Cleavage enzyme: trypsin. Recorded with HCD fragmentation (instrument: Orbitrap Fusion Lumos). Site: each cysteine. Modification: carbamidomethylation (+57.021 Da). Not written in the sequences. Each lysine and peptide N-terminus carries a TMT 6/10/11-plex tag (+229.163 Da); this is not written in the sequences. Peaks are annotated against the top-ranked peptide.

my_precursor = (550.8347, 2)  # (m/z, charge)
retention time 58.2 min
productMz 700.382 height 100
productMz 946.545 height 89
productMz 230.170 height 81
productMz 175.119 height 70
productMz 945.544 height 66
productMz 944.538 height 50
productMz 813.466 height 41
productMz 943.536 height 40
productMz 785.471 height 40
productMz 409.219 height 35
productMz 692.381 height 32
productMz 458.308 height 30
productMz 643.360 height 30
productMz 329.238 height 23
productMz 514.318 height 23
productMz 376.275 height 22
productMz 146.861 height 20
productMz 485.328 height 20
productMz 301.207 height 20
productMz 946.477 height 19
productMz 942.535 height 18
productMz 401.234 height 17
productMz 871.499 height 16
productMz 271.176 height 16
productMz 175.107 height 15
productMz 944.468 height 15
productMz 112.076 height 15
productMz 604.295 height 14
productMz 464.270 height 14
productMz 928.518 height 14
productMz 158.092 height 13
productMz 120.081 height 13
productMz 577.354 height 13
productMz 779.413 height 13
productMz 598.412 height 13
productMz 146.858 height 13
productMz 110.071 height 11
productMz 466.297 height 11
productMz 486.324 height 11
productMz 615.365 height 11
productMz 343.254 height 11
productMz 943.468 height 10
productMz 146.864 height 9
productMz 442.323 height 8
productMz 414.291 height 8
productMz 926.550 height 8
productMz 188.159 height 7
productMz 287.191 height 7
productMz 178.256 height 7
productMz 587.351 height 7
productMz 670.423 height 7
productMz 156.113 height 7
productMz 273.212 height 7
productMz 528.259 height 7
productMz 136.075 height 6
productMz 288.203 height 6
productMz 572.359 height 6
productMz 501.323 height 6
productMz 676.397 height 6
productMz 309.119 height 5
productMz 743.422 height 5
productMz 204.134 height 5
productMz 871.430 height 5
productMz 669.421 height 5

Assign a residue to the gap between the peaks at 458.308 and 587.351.
Gap of 129.043 observed, consistent with residue mass 129.043 for glutamate (E).

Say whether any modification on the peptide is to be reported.
No, none to report.

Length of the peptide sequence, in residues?
The peptide has 8 residues.

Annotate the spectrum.
y1-NH3 158.092
y1 175.119
intact tag 230.170
y2-NH3 271.176
b1 287.191
y2 288.203
b2 401.234
y4 458.308
a3 486.324
b3 514.318
y5 587.351
a4 615.365
b4 643.360
b5 700.382
a6 785.471
b6 813.466
b7 926.550

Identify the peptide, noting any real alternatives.
GNLEGIIR, confident

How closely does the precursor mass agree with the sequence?
The mass error is -0.4 ppm, as the calculated m/z is 550.8349.

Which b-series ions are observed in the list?
b1, b2, b3, b4, b5, b6 and b7.

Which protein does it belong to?
Golgin subfamily B member 1 (GOLGB1, Q14789, Homo sapiens), residues 2336 to 2343.

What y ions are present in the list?
y1, y2, y4 and y5.